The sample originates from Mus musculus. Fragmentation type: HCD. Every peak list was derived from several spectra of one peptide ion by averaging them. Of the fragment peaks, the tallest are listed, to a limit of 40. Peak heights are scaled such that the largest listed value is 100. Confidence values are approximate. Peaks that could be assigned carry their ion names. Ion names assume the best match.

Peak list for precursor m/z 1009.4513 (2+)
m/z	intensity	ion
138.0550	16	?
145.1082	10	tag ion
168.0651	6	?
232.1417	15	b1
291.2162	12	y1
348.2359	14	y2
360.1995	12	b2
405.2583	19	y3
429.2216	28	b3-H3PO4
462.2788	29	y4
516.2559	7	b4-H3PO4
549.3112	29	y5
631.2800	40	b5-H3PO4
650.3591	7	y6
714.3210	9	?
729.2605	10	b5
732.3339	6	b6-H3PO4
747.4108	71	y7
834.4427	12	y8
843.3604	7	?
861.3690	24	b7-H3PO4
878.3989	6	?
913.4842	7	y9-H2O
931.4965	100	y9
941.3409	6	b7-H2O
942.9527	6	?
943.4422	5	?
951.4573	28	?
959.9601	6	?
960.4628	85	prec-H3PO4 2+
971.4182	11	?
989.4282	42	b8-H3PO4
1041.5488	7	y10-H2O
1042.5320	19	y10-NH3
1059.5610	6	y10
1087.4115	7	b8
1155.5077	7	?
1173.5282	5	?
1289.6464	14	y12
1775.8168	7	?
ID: (+144.10)-SQS(+79.97)SDTEQPSPTSGGGK(+144.10) (80%) or (+144.10)-SQSS(+79.97)DTEQPSPTSGGGK(+144.10) (15%)
Positional isomers that this scan does not fully resolve.
Taxon: Mus musculus